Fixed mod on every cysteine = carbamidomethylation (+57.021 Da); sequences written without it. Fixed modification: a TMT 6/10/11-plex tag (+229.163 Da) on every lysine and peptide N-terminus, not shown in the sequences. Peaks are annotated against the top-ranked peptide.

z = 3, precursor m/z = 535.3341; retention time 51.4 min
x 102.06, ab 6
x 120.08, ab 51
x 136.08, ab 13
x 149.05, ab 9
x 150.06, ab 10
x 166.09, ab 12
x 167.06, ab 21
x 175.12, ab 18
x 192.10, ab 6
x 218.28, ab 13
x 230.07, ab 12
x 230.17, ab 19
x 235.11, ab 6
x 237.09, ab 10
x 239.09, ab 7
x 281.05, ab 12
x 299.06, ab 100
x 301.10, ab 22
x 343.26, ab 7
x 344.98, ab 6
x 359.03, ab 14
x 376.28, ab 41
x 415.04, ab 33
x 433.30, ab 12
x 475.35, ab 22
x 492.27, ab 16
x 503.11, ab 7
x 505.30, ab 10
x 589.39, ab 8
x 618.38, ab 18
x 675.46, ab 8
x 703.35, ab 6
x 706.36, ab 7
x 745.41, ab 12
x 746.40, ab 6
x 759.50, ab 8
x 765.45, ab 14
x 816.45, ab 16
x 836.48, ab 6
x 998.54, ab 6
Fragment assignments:
| m/z | ion |
|---|---|
| 376.28 | y1 +K |
| 475.35 | y2 +V |
| 675.46 | y4 +SL |
| 343.26 | b1 +I |
| 745.41 | b4 +SWE |
| 816.45 | b5 +A |
| 998.54 | b7-H2O |
| 102.06 | imm. E |
| 230.17 | tag ion |
Call: ISWEALSLVK
Reliability: confident
Close rivals: -
Elemental formula: C70[13C]8H128N14[15N]2O19; Calculated monoisotopic mass: 1602.9751 Da; Precursor error: +3.4 ppm; Matched intensity: 22%; Protein match: Carboxypeptidase Q (Cpq, Q6IRK9); Location: 309-318; Cleavage: one end was not made by the enzyme; Residues the ladder does not order: S2-E4, S7-L8

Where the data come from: Source organism: Rattus norvegicus. Conditions of this sample: material: adenohypophysis; multiplexed conditions: negative control and GnRH (gonadorelin) treated. Enzyme: trypsin. For these measurements the instrument was Q Exactive HF and fragmentation was done by HCD.